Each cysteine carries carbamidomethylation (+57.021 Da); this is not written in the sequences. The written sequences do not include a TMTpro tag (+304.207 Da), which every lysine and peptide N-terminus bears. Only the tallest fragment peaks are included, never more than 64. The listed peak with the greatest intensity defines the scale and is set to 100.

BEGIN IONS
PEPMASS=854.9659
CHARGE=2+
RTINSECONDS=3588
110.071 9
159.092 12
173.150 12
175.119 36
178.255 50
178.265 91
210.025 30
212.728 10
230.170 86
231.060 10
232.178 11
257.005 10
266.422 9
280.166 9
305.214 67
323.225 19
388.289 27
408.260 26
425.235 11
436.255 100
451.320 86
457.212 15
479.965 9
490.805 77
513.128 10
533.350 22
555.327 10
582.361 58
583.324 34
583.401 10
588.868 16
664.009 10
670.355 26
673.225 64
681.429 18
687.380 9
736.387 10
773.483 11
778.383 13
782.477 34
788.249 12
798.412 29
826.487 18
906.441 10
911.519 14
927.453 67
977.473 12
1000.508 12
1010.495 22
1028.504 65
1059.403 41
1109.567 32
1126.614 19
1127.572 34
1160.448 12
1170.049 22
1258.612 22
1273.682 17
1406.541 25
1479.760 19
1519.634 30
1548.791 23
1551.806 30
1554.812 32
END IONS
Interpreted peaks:
451.32,y1 +K
582.36,y2 +M
681.43,y3 +V
782.48,y4 +T
911.52,y5 +E
1126.61,y7 +SQ
1273.68,y8 +F
436.26,b1 +M
583.32,b2 +F
670.36,b3 +S
798.41,b4 +Q
927.45,b5 +E
1028.50,b6 +T
1127.57,b7 +V
1258.61,b8 +M
1010.50,b6-18
1109.57,b7-18
408.26,a1
555.33,a2
1000.51,a6
305.21,cleaved tag
Peptide call: MFSQETVMK - 0.99
Mods: only the fixed ones; Elemental formula: C63[13C]14H127N13[15N]4O21S2; Calculated monoisotopic mass: 1707.9185 Da; Error: -0.7 ppm; Intensity explained: 44%; Cleavages seen: 8 of 8; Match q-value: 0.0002; Source protein: Adipocyte plasma membrane-associated protein (Apmap, Q9D7N9)

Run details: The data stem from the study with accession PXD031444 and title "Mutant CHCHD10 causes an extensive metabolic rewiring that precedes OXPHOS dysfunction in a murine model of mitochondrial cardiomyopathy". The origin of the sample is Mus musculus. Sample conditions: material: heart. Protease for the digest: trypsin. These are HCD spectra acquired on Orbitrap Fusion Lumos.